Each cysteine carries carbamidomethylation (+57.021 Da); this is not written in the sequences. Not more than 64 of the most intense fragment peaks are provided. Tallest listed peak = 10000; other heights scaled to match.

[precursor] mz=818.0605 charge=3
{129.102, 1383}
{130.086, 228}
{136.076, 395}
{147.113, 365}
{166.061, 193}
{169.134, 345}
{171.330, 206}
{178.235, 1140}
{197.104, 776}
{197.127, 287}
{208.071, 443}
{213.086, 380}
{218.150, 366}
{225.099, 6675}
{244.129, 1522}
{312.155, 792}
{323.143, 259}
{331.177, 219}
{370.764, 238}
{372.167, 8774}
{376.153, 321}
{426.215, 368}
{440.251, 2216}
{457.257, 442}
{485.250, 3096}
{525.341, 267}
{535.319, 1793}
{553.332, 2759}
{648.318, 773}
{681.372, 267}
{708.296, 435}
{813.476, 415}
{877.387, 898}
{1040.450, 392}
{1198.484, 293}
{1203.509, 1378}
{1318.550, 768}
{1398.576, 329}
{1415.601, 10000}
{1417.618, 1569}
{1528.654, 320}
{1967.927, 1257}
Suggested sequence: SHFIPVDKLPDYYNDTEEAAK (0.99)
Molecular formula: C111H162N26O37
Monoisotopic mass: 2451.1594 Da
Mass error: +0.1 ppm
Share of listed intensity explained: 86%
Cleavages seen: 13 of 20
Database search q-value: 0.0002
Species: Trichoplusia ni
Neutral mass: 2451.160 Da
Ion assignments:
m/z 129.102: y1-H2O+
m/z 130.086: y1-NH3+
m/z 136.076: Y immonium
m/z 147.113: y1+
m/z 169.134: int PV-CO
m/z 197.104: a2+
m/z 197.127: int PV
m/z 213.086: int PD
m/z 218.150: y2+
m/z 225.099: b2+
m/z 244.129: int DK
m/z 312.155: int PVD
m/z 372.167: b3+
m/z 440.251: int PVDK
m/z 457.257: a4+
m/z 485.250: b4+
m/z 553.332: int PVDKL
m/z 648.318: y6+
m/z 681.372: b6+
m/z 708.296: y12++
m/z 877.387: y8+
m/z 1040.450: y9+
m/z 1203.509: y10+
m/z 1318.550: y11+
m/z 1398.576: y12-NH3+
m/z 1415.601: y12+
m/z 1528.654: y13+
m/z 1967.927: y17+

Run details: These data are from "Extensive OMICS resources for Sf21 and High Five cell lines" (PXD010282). The study covers Spodoptera frugiperda and Trichoplusia ni. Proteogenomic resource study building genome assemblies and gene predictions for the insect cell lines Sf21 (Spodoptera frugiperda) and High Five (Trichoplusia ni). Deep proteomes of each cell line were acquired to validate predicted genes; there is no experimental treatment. Experimental condition: strain: High Five; material: cells; extract: tryptic peptides, high pH reversed-phase prefractionated; method: MaxQuant Andromeda peak list, HCD FTMS. Digestion of the proteins employed trypsin. Fragments with a clear isotope pattern were recalculated as singly charged ions.